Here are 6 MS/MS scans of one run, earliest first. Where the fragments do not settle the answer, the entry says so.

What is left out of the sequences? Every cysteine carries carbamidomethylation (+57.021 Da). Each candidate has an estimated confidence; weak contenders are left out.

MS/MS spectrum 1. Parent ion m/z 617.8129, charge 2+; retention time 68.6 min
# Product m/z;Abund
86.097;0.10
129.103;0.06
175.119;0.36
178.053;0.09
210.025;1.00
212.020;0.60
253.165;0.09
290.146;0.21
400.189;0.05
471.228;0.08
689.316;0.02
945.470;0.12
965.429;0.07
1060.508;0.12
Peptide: LRFEGNVEDR
Certainty: 90%
Ions assigned:
y1: 175.119
y2: 290.146
b9: 1060.508
b8: 945.470
immonium L/I: 86.097
b2-NH3: 253.165
y8: 965.429
y6: 689.316

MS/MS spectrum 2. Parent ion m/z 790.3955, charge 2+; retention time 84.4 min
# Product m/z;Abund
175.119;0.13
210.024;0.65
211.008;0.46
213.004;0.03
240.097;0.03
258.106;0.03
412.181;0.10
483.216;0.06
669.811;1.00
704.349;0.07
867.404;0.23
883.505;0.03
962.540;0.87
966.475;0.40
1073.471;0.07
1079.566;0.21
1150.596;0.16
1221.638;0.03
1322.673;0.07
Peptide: EQTAAIVYTHYQR
Certainty: 99%
Ions assigned:
y7: 966.475
y6: 867.404
y8: 1079.566
y9: 1150.596
y1: 175.119
b4-H2O: 412.181
y11: 1322.673
y5: 704.349
b5-H2O: 483.216
b2-H2O: 240.097
b2: 258.106
y10: 1221.638

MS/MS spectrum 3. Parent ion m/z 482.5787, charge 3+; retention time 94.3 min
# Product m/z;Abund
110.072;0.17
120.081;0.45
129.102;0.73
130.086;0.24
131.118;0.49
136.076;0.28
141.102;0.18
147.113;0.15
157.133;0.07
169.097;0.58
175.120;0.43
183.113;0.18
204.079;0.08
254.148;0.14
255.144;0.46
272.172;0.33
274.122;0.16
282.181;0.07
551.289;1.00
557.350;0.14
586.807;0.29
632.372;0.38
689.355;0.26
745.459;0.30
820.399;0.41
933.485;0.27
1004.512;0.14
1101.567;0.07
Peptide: LCAPALMEQEKR
Certainty: 99%
Ions assigned:
y9++: 551.289
y1: 175.120
y6: 820.399
y10++: 586.807
y7: 933.485
y5: 689.355
b2: 274.122
y8: 1004.512
y9: 1101.567
int PAL: 282.181

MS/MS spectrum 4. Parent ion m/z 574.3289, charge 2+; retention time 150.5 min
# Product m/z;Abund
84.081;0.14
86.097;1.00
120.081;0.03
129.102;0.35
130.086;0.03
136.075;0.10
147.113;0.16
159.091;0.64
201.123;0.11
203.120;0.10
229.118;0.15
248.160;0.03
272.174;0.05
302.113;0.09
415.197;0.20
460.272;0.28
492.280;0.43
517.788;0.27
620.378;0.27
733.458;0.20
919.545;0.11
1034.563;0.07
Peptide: IDWIKPFTK
Certainty: 50%
Not ruled out: LDWIKPFTK (50%)
I/L variants: identical fragment masses.
Ions assigned under the best match:
immonium L/I: 86.097
immonium W: 159.091
y4: 492.280
y1-H2O: 129.102
y7++: 460.272
y8++: 517.788
y5: 620.378
b3: 415.197
y6: 733.458
y1: 147.113
b2: 229.118
immonium K-NH3: 84.081
a2: 201.123
y7: 919.545
int DW: 302.113
y8: 1034.563
y1-NH3: 130.086
immonium F: 120.081
y2: 248.160

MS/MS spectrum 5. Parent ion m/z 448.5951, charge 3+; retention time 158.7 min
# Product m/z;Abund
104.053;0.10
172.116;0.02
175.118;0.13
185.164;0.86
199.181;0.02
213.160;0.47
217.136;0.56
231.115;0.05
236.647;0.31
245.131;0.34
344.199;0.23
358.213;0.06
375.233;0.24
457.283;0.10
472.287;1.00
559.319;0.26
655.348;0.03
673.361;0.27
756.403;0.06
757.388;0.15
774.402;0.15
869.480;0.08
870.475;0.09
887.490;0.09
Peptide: LVMLLTNSPSIR
Certainty: 99%
Ions assigned:
y4: 472.287
a2: 185.164
int ML-CO: 217.136
b2: 213.160
int ML: 245.131
y4++: 236.647
y6: 673.361
y5: 559.319
y3: 375.233
b3: 344.199
y7: 774.402
y7-NH3: 757.388
y1: 175.118
b4: 457.283
immonium M: 104.053
y8: 887.490
y8-H2O: 869.480
int MLL: 358.213
y7-H2O: 756.403
int VM: 231.115
y6-H2O: 655.348

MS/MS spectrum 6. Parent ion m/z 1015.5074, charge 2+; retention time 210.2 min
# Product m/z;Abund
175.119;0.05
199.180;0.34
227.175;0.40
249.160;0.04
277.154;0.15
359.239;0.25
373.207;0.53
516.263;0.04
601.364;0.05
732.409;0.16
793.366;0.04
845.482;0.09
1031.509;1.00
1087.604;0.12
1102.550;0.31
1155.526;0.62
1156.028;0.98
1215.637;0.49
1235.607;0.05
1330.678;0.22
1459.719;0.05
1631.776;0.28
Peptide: LLTAGDEDGANQLMEIALR
Certainty: 90%
Ions assigned:
y11: 1215.637
b2: 227.175
a2: 199.180
y15: 1631.776
y3: 359.239
y12: 1330.678
y6: 732.409
y9: 1087.604
y7: 845.482
y5: 601.364
y1: 175.119
y13: 1459.719

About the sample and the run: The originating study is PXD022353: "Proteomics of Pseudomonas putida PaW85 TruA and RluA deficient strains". The sample is from Pseudomonas putida KT2440. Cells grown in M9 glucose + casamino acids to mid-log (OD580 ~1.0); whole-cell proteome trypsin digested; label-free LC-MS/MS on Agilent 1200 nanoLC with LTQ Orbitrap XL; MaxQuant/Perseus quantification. The sample: strain: PaW85 (KT2440 isogenic); material: whole cells; genotype: wild type; medium: M9 glucose + casamino acids; time: mid-log phase. The digest was prepared with trypsin. Instrument used: LTQ Orbitrap XL.